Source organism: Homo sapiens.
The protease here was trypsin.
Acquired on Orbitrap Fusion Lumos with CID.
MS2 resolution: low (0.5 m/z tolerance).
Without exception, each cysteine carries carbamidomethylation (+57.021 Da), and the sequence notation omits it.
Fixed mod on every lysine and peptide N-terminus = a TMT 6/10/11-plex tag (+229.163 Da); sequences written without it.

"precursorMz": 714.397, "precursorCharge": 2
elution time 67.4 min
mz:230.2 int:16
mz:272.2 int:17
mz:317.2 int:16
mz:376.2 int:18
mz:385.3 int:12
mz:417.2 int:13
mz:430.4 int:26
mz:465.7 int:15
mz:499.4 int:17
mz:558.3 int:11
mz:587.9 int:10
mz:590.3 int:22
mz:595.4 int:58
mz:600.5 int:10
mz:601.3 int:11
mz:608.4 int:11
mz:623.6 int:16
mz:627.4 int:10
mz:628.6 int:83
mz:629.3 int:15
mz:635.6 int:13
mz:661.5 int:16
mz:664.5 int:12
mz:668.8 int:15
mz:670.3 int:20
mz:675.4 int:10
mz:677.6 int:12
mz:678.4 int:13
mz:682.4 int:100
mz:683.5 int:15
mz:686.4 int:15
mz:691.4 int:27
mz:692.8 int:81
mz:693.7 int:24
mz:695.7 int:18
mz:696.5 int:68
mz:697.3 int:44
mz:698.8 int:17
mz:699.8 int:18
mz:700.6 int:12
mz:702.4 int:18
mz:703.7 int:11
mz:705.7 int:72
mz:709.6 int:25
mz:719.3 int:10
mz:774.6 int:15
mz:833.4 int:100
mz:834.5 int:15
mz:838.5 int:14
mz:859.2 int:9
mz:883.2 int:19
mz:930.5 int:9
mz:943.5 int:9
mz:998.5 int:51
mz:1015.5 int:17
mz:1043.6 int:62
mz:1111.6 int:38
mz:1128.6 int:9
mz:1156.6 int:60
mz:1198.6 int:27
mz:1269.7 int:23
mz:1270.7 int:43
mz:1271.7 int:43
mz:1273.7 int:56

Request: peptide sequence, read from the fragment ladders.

The precursor, m/z 714.397 with charge state 2+, has neutral mass 1426.779 Da.

y ladder as read from the C-terminus, with water plus a proton (19.018) as the base:
y2 272.2: +253.2 = a gap (could be P + R, in either order)
y3 385.3: +113.1 = L/I
y5 595.4: +210.1 = a gap (could be L/I + P, in either order)
y6 709.6: +114.2 = N
y7 838.5: +128.9 = E
y8 998.5: +160.0 = C(+57.02)
y9 1111.6: +113.1 = L/I
Interval from the last y ion to the full peptide (MH+): 316.2 = S with the terminal +229.16

b series, N-terminal end first, starting from the mass of a proton (1.007):
b1 317.2: +316.2 = S with the terminal +229.16
b2 430.4: +113.2 = L/I
b3 590.3: +159.9 = C(+57.02)
b4 719.3: +129.0 = E
b5 833.4: +114.1 = N
b6 930.5: +97.1 = P
b7 1043.6: +113.1 = L/I
b8 1156.6: +113.0 = L/I
From the last b ion to the whole peptide (MH+, less water): 253.2 = a gap (could be P + R, in either order)

From these steps alone: SLCENPLL(253.2 Da). L = Leu or Ile.

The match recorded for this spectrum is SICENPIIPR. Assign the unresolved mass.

253.2 Da is PR, whose residues add up to 253.154.
Whole peptide: calculated 1426.781 Da, measured 1426.779.

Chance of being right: 0.99
Peaks accounted for:
- 272.2: y2
- 317.2: b1
- 385.3: y3
- 430.4: b2
- 590.3: b3
- 595.4: y5
- 691.4: a4
- 705.7: precursor-H2O^2
- 709.6: y6
- 719.3: b4
- 833.4: b5
- 834.5: b5 isotope
- 838.5: y7
- 930.5: b6
- 998.5: y8
- 1043.6: b7
- 1111.6: y9
- 1156.6: b8